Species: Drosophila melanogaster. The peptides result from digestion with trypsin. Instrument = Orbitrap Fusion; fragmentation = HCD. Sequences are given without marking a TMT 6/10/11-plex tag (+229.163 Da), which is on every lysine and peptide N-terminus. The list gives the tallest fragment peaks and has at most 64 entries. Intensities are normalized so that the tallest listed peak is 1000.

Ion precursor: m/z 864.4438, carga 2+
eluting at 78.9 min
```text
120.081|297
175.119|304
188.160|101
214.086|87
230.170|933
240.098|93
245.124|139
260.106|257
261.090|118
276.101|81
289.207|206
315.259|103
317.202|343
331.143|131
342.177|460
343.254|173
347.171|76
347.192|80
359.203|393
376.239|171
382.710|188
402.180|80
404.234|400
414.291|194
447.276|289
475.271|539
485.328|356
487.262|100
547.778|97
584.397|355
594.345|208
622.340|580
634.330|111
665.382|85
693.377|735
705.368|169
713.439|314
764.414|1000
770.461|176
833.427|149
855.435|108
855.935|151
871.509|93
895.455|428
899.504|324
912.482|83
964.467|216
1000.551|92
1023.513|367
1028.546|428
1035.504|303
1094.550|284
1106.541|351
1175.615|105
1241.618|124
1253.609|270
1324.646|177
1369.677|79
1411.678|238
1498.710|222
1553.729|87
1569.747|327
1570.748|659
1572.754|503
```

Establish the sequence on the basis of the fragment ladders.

Precursor at m/z 864.4438 and 2+, hence neutral mass 1726.873 Da.

y ladder, read from the C-terminal end, beginning with water plus a proton (19.018):
y1 175.119: +156.101 = R
y3 359.203: +184.084 = possibly P + S (order not shown)
y4 487.262: +128.059 = Q
y5 634.330: +147.068 = F
y6 705.368: +71.038 = A
y7 833.427: +128.059 = Q
y8 964.467: +131.040 = M
y9 1035.504: +71.037 = A
y10 1106.541: +71.037 = A
y11 1253.609: +147.068 = F
y12 1324.646: +71.037 = A
y13 1411.678: +87.032 = S
Between the last y ion and the whole peptide (MH+): 316.20 = S with the terminal +229.16

Reading the b ions from the N-terminus, with a proton (1.007) as the start:
b1 317.202: +316.195 = S with the terminal +229.16
b2 404.234: +87.032 = S
b3 475.271: +71.037 = A
b4 622.340: +147.069 = F
b5 693.377: +71.037 = A
b6 764.414: +71.037 = A
b7 895.455: +131.041 = M
b8 1023.513: +128.058 = Q
b9 1094.550: +71.037 = A
b10 1241.618: +147.068 = F
b11 1369.677: +128.059 = Q
End of the b ladder to MH+ - H2O: 340.19 = a stretch of undetermined residues

Sequence with mass gaps: SSAFAAMQAFQ[gap 184.084]R.

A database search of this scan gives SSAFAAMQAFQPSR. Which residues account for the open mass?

PS accounts for the 184.084 gap (calc. 184.085).
Peptide mass: 1726.866 Da (calculated).

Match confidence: firm, 99%
What each peak is:
120.081: F immonium
175.119: y1
230.170: whole tag
245.124: y2-17
260.106: MQ internal
289.207: a1
317.202: b1
331.143: AMQ internal
342.177: y3-17
347.171: QAF internal
359.203: y3
376.239: a2
402.180: AAMQ internal
404.234: b2
447.276: a3
475.271: b3
487.262: y4
594.345: a4
622.340: b4
634.330: y5
665.382: a5
693.377: b5
705.368: y6
764.414: b6
833.427: y7
855.435: precursor-18^2
855.935: precursor-17^2
895.455: b7
964.467: y8
1023.513: b8
1035.504: y9
1094.550: b9
1106.541: y10
1241.618: b10
1253.609: y11
1324.646: y12
1369.677: b11
1411.678: y13